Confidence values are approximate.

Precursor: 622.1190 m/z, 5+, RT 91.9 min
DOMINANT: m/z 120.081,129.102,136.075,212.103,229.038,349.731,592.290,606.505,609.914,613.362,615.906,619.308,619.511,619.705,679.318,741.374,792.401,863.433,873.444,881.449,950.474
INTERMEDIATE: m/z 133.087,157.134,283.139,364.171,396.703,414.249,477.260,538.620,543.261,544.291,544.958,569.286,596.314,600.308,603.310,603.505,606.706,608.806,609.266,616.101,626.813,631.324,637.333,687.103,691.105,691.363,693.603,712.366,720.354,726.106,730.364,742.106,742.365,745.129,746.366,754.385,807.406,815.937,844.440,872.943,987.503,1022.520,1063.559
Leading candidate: KKVADALT(-h2o)NAVAHVDDMPNALSALSDLHAH, 0.15; KKVADALTNAVAHVD(-h2o)DMPNALSALSDLHAH, 0.10; KKVADALTNAVAHVDD(-h2o)MPNALSALSDLHAH, 0.10
The peaks do not settle the modification site.
Marked peaks under the best match:
129.10 → b2++
283.14 → PNA internal
364.17 → y3
396.70 → y7++
477.26 → y4
544.29 → b16+++
592.29 → y5
613.36 → b6
679.32 → y6
730.36 → y14-NH3++
792.40 → y7
807.41 → b16-NH3++
815.94 → b16++
863.43 → y8
872.94 → b17-NH3++
873.44 → b17-NH3++ 13C
881.45 → b17++
950.47 → y9
1022.52 → b20++
1063.56 → y10

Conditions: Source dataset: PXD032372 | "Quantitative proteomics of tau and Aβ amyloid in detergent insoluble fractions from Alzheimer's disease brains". The sample was prepared from Homo sapiens. Sample conditions: material: frontal cortex; clinical group: Alzheimer's disease. Cleaved with Lys-N. Acquisition: HCD on Orbitrap Eclipse.